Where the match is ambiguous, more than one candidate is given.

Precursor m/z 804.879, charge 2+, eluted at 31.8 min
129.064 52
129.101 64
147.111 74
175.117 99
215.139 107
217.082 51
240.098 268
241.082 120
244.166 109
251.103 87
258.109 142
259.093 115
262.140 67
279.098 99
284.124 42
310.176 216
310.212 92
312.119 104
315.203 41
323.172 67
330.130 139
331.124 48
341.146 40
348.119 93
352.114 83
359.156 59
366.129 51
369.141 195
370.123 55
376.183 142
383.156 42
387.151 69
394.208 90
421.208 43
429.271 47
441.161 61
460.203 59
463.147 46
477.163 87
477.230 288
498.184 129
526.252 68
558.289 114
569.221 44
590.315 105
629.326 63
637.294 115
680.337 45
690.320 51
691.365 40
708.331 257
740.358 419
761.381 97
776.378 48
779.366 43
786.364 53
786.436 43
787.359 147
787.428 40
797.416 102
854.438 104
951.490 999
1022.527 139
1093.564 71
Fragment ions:
147.111	y1
244.166	y2
315.203	y3
558.289	y6
629.326	y7
797.416	y9
854.438	y10
951.490	y11
1022.527	y12
1093.564	y13
740.358	y16²⁺
258.109	b2
387.151	b3
129.101	y1-H2O
240.098	b2-H2O
241.082	b2-NH3
369.141	b3-H2O
370.123	b3-NH3
498.184	b4-H2O
569.221	b5-H2O
359.156	a3
129.064	internal-AG
259.093	internal-EQ(deam)
312.119	internal-EQ(deam)A-H2O
323.172	internal-APGP
330.130	internal-EQ(deam)A
394.208	internal-PGPAA
ID: EQEQ(deam)AAPGPAAGGEAPK
Assignment confidence: 0.99
Monoisotopic mass: 1607.7427 Da; Matched intensity: 56%; Species: Homo sapiens; Residues whose order the peaks leave open: P9-A10, G12-E14

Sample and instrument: The sample is from Homo sapiens. Sample conditions: clinical group: histologically normal; time: fetal; material: placenta; extract: basic reversed-phase peptide fractionation; method: basic reversed-phase fractionation, LTQ Orbitrap Elite; fraction: 21. These are HCD spectra.